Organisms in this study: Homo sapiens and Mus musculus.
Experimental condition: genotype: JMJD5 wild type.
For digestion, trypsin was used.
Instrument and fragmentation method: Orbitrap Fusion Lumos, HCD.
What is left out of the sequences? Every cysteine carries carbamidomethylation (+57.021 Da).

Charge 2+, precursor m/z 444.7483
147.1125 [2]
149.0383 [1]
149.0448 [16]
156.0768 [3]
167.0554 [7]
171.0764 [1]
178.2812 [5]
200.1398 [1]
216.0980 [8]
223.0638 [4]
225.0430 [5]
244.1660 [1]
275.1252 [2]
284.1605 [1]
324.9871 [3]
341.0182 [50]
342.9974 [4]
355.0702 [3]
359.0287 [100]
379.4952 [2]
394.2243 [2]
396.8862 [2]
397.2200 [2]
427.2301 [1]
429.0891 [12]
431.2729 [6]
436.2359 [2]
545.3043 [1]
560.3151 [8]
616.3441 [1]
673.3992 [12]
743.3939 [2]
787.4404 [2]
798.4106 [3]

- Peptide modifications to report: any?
  No modification to report.

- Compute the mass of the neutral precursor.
  Subtract 1.00728 from the m/z and multiply the result by 2: 887.482 Da.

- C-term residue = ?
  Residue: lysine (K).

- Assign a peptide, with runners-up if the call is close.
  TNLEQRK
Estimated probability: 0.99

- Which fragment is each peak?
  m/z 673.3992: y5
m/z 216.0980: b2
m/z 560.3151: y4
m/z 431.2729: y3
m/z 787.4404: y6
m/z 394.2243: y6^2
m/z 436.2359: precursor-NH3^2
m/z 147.1125: y1